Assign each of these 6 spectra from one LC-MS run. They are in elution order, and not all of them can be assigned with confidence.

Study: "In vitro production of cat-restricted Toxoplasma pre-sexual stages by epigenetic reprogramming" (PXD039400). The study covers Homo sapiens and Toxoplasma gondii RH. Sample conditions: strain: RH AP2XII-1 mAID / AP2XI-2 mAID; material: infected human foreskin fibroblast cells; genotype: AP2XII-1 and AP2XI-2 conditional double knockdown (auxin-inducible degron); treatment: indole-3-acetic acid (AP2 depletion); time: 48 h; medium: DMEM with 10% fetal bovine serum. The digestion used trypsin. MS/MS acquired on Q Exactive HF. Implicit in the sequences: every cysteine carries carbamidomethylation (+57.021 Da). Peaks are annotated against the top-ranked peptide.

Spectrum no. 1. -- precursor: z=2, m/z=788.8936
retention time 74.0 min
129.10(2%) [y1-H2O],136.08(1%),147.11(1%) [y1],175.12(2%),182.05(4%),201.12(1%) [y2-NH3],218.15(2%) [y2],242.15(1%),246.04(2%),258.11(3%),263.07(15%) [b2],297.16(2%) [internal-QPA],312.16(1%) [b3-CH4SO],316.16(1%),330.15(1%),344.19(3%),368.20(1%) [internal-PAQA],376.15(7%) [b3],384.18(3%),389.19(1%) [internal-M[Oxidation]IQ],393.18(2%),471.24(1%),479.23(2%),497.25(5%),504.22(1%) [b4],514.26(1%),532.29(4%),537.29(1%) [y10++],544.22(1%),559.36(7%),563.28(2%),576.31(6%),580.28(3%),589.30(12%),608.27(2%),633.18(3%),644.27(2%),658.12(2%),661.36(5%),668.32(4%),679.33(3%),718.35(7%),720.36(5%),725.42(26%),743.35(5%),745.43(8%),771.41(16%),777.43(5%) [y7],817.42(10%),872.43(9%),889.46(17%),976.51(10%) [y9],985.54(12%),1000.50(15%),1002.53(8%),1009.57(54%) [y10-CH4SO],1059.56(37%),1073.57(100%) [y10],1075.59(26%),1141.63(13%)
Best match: DM[Oxidation]IQPAQAEM[Oxidation]VLAK (firm, 99%)
Observed mass: 1575.773 Da; Order taken from the database: D1-M2, A6-Q7, A8-L12

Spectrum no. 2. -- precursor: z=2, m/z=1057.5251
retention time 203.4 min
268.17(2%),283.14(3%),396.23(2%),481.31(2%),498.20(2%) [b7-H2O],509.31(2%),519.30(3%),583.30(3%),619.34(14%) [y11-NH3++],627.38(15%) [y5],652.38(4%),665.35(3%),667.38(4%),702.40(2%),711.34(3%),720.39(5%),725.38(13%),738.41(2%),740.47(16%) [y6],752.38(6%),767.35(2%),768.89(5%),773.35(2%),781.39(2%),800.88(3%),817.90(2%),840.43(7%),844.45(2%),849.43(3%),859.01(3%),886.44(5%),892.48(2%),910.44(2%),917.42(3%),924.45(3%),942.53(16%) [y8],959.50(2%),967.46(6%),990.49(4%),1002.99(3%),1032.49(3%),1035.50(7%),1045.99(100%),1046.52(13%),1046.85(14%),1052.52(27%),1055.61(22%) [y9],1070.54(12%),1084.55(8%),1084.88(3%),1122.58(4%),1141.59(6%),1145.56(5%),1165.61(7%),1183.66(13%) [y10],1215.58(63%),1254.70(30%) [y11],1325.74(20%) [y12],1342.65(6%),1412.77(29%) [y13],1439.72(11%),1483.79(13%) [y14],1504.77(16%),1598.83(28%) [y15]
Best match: GDSGAGADASAAQLSDIPELLR (good, 90%)
Observed mass: 2113.036 Da; Order taken from the database: G1-A7, S15-D16, P18-R22

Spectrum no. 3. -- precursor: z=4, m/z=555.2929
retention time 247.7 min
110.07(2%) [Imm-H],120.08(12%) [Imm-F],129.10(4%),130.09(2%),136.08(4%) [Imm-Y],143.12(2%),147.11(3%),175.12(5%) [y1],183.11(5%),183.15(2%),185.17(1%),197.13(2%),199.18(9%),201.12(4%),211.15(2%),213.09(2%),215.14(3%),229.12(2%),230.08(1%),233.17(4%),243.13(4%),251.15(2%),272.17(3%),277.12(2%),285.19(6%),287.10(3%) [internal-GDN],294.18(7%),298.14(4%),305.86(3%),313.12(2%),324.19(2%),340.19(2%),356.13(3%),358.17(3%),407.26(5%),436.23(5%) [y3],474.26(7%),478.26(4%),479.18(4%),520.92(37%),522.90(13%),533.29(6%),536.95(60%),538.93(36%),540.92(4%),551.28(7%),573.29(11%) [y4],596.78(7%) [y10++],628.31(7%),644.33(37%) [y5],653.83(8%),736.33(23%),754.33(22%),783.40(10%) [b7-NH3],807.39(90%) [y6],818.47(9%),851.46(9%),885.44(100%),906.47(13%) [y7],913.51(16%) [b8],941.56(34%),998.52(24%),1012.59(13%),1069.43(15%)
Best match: QKPDLFALLGDNVYAHNFR (good, 90%)
Observed mass: 2217.142 Da; Order taken from the database: Q1-L8, G10-N12, N17-F18

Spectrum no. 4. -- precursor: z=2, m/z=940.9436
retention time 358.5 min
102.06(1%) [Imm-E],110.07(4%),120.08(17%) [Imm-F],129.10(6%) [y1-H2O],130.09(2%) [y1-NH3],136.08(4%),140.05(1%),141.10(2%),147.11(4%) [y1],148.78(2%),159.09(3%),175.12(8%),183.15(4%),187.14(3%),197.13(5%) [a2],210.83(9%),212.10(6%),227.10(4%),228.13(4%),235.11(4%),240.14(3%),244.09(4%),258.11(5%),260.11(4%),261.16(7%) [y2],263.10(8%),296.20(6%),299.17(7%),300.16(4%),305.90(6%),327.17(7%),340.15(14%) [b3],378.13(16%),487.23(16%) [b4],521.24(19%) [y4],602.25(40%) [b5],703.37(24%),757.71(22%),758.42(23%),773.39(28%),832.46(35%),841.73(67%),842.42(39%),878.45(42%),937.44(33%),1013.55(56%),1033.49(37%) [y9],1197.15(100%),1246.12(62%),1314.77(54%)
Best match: [Gln->pyro-Glu]-QLDFDVFNALDVMENK (good, 90%)
Observed mass: 1879.873 Da; Order taken from the database: Q1-D3, V6-F7, N8-V12, M13-E14

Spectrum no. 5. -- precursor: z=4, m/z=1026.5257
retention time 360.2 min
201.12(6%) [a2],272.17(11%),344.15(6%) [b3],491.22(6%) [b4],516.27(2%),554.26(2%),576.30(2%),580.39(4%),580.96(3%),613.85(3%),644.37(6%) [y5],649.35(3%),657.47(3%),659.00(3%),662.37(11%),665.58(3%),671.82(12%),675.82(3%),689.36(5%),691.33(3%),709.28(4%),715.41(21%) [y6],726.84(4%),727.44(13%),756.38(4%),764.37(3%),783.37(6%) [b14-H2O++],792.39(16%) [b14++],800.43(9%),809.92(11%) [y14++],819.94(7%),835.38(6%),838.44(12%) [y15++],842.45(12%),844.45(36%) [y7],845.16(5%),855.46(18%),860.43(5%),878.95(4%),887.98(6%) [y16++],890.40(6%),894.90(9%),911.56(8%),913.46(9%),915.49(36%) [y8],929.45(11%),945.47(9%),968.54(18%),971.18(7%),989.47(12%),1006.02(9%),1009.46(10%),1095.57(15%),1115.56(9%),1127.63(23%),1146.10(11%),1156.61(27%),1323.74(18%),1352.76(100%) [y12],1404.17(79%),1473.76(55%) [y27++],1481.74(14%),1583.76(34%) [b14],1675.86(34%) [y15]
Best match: DIDFLTDVHTPLSEVMTSDLVVGHEPVQLAEANELLR (good, 90%)
Observed mass: 4102.074 Da; Order taken from the database: D1-D3, L5-T10, P11-E14, V15-V21, H24-E25, P26-L29, N33-R37

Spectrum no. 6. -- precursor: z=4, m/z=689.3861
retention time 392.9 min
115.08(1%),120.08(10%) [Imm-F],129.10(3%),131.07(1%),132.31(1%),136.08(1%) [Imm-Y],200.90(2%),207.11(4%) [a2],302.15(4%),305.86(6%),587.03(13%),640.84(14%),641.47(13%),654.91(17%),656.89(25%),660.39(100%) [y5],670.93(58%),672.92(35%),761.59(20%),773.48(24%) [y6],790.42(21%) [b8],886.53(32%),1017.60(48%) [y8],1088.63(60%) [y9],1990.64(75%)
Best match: FSGASLLNHAVASVLQAAMLIPYKPR (tentative, 60%)
Observed mass: 2753.515 Da